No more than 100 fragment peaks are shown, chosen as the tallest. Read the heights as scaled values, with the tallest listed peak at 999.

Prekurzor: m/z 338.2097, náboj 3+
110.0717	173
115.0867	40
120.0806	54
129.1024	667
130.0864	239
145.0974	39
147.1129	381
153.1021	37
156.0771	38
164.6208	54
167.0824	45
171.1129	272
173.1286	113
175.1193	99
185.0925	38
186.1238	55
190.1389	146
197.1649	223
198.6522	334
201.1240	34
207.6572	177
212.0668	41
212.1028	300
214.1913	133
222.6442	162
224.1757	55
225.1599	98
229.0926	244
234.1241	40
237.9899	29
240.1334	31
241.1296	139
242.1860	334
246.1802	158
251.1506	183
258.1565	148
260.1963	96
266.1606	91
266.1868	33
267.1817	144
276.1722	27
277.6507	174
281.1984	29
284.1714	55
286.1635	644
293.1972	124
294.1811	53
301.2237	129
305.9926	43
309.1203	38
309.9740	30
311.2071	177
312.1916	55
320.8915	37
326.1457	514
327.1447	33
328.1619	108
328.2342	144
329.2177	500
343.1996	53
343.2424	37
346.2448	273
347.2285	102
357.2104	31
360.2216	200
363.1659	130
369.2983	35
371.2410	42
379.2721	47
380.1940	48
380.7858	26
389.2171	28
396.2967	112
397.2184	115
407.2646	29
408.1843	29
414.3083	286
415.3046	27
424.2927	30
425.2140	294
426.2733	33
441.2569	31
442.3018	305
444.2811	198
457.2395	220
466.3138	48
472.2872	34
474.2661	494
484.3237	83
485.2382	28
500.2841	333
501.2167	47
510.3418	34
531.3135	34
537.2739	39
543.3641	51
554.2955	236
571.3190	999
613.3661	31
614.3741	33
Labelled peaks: 129.10 (y1-H2O); 130.09 (y1-NH3); 147.11 (y1); 173.13 (internal-IS-CO); 201.12 (internal-IS); 212.10 (internal-PN); 214.19 (a2); 224.18 (b2-H2O); 225.16 (b2-NH3); 229.09 (internal-NN); 242.19 (b2); 246.18 (y2); 277.65 (y5-NH3^2); 286.16 (y5^2); 301.22 (a3); 311.21 (b3-H2O); 312.19 (b3-NH3); 326.15 (internal-PNN); 328.16 (internal-NNV); 329.22 (b3); 343.20 (y3-NH3); 360.22 (y3); 414.31 (a4); 424.29 (b4-H2O); 425.21 (internal-PNNV); 442.30 (b4); 457.24 (y4-NH3); 474.27 (y4); 554.30 (y5-NH3); 571.32 (y5)
Proposed peptide: KISIPNNVK
Reliability: 99%
Mods: none
Formula: C45H81N13O13
Calculated mass: 1011.6077 Da
Backbone bonds with an ion: 7 of 8
Species: Homo sapiens
Precursor neutral mass: 1011.607 Da
Stretches of unproven order: K1-I2

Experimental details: Taxon: Homo sapiens. enzyme=trypsin. Fragmentation method: HCD.